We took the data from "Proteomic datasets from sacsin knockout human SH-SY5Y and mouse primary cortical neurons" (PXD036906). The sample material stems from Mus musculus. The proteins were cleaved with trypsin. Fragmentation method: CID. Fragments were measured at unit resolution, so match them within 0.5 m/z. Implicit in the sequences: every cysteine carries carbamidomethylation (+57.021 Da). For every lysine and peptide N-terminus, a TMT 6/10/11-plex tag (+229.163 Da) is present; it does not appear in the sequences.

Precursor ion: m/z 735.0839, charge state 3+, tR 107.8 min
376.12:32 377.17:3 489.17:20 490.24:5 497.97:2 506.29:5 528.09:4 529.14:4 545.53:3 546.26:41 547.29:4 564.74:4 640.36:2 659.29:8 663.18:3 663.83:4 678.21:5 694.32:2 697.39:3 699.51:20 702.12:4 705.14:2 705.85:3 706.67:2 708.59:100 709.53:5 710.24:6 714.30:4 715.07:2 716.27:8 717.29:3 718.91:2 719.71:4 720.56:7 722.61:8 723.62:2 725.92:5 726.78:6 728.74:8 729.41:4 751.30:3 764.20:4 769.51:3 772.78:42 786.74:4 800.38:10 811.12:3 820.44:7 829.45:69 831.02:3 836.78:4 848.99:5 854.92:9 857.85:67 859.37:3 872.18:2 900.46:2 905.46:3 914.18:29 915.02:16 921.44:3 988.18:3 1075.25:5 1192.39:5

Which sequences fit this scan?
ELLMNGTSPTAEAIGLK, 0.99

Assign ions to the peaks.
376.12 -> y1, 377.17 -> y1 isotope, 489.17 -> y2, 490.24 -> y2 isotope, 546.26 -> y3, 547.29 -> y3 isotope, 564.74 -> y9(2+), 659.29 -> y4, 716.27 -> b4, 717.29 -> b4 isotope, 728.74 -> b12-18(2+) or b12-17(2+), 772.78 -> b13(2+), 829.45 -> b14(2+), 857.85 -> b15(2+), 859.37 -> y6, 914.18 -> b16(2+) or y16-18(2+)

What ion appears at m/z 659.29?
Assignment for m/z 659.29: y4, i.e. the last 4 residues (IGLK), charge 1+.

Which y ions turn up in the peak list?
y1, y2, y3, y4, y6 and y9.